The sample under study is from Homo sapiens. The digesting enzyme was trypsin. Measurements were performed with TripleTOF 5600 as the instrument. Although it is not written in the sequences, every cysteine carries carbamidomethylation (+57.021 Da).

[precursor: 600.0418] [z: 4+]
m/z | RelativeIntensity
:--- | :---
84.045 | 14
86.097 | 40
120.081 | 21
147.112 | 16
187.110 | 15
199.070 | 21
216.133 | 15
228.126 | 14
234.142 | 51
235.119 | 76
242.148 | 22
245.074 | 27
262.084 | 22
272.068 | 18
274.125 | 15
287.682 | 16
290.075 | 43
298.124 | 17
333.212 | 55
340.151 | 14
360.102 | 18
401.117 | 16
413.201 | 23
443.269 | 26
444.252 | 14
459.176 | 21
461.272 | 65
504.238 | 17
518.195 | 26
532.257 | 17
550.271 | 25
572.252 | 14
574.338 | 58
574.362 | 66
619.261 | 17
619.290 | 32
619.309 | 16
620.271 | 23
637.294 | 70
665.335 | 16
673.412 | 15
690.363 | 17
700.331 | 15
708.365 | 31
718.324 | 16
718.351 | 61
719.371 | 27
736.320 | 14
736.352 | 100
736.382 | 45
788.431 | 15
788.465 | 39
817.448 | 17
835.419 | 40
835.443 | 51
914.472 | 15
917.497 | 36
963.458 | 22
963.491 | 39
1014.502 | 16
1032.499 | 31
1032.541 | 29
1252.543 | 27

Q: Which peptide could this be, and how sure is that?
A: HPSVESVVQCEIDEDVIQVSK
Confidence in the match: firm, 99%

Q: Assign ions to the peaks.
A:
- imm E-H2O, 84.045
- imm L/I, 86.097
- y1, 147.112
- y2-H2O, 216.133
- y2, 234.142
- b2, 235.119
- internal-IQ, 242.148
- y5^2, 287.682
- y3, 333.212
- internal-DED, 360.102
- internal-PSVE, 413.201
- y4-H2O, 443.269
- y4-NH3, 444.252
- y4, 461.272
- internal-CEID, 518.195
- b5-H2O, 532.257
- b5, 550.271
- y5, 574.362
- b6-H2O, 619.290
- b6, 637.294
- y6, 673.412
- a7, 708.365
- b7-H2O, 718.351
- b7, 736.352
- y7, 788.465
- b8, 835.419
- y8, 917.497
- b9, 963.491
- y9-H2O, 1014.502
- y9, 1032.541
- b11, 1252.543

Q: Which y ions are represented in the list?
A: y1, y2, y3, y4, y5, y6, y7, y8 and y9.

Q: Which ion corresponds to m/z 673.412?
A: Ion y6 is the peak at m/z 673.412: the last 6 residues (VIQVSK), charge 1+.

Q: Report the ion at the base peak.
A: The signal at m/z 736.352 is annotated b7: the first 7 residues (HPSVESV), charge 1+.